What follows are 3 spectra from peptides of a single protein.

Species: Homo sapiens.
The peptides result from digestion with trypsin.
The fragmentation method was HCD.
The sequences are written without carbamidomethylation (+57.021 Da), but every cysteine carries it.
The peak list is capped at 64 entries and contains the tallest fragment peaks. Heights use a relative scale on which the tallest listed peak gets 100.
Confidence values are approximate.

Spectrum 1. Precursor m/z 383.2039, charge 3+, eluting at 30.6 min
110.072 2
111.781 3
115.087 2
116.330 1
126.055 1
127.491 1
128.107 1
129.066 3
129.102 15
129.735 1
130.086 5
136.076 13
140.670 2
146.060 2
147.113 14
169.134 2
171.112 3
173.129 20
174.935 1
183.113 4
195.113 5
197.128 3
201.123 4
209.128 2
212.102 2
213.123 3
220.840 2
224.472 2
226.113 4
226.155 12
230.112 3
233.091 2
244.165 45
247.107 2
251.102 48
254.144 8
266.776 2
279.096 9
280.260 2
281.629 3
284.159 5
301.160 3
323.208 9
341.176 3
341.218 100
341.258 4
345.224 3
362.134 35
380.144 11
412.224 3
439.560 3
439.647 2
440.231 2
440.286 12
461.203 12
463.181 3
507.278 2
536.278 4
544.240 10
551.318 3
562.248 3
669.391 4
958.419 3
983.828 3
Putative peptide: DYTVTQVPPK 0.99
Identified fragments: 147.113 (y1) | 244.165 (y2) | 341.218 (y3) | 171.112 (y3^2) | 440.286 (y4) | 669.391 (y6) | 279.096 (b2) | 380.144 (b3) | 129.102 (y1-H2O) | 130.086 (y1-NH3) | 226.155 (y2-H2O) | 323.208 (y3-H2O) | 551.318 (y5-NH3) | 362.134 (b3-H2O) | 461.203 (b4-H2O) | 562.248 (b5-H2O) | 251.102 (a2) | 169.134 (VP-CO internal) | 173.129 (TV-CO internal) | 183.113 (TV-H2O internal) | 195.113 (PP internal) | 197.128 (VP internal) | 201.123 (TV internal) | 212.102 (TQ-H2O internal) | 230.112 (TQ internal) | 136.076 (imm. Y)

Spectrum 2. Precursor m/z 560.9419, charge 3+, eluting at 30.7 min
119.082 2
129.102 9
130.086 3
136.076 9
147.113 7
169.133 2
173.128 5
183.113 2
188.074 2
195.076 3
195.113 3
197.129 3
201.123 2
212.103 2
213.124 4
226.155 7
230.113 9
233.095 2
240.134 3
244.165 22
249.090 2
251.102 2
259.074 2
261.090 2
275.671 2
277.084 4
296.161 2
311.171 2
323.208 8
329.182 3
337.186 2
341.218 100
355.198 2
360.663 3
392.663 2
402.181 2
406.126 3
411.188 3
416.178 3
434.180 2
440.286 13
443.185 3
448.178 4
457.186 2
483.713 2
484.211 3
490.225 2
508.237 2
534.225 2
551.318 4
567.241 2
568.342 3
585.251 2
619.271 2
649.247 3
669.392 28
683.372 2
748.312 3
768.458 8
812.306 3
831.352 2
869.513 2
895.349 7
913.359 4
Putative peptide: M[Oxidation]EEKDYTVTQVPPK 0.99
Identified fragments: 147.113 (y1) | 244.165 (y2) | 341.218 (y3) | 440.286 (y4) | 568.342 (y5) | 669.392 (y6) | 768.458 (y7) | 869.513 (y8) | 277.084 (b2) | 406.126 (b3) | 534.225 (b4) | 649.247 (b5) | 812.306 (b6) | 913.359 (b7) | 457.186 (b7^2) | 129.102 (y1-H2O) | 130.086 (y1-NH3) | 226.155 (y2-H2O) | 323.208 (y3-H2O) | 551.318 (y5-NH3) | 259.074 (b2-H2O) | 585.251 (b5-CH4SO) | 748.312 (b6-CH4SO) | 895.349 (b7-H2O) | 448.178 (b7-H2O^2) | 249.090 (a2) | 169.133 (VP-CO internal) | 173.128 (TV-CO internal) | 183.113 (TV-H2O internal) | 195.113 (PP internal) | 197.129 (VP internal) | 201.123 (TV internal) | 212.103 (TQ-H2O internal) | 230.113 (TQ internal) | 311.171 (VTQ-H2O internal) | 329.182 (VTQ internal) | 508.237 (KDYT internal) | 136.076 (imm. Y)

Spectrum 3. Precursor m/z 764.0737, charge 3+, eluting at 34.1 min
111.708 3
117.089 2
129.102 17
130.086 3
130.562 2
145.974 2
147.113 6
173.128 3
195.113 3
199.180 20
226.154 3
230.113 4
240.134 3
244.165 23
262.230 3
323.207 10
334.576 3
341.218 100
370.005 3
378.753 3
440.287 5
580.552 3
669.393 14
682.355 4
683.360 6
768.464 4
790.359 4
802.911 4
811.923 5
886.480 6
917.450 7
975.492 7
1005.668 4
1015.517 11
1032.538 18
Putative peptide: IIKDRMEEKDYTVTQVPPK 0.99
Identified fragments: 147.113 (y1) | 244.165 (y2) | 341.218 (y3) | 440.287 (y4) | 669.393 (y6) | 768.464 (y7) | 886.480 (b7) | 1015.517 (b8) | 975.492 (b16^2) | 129.102 (y1-H2O) | 130.086 (y1-NH3) | 226.154 (y2-H2O) | 323.207 (y3-H2O) | 802.911 (b13-NH3^2) | 917.450 (b15-NH3^2) | 199.180 (a2) | 195.113 (PP internal) | 230.113 (TQ internal)

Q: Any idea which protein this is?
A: BTB/POZ domain-containing protein KCTD17 (KCTD17, Q8N5Z5).

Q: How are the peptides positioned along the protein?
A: IIKDRMEEKDYTVTQVPPK (116-134), MEEKDYTVTQVPPK (121-134), DYTVTQVPPK (125-134).

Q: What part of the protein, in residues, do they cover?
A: Out of 314 residues, 19; that is 6%.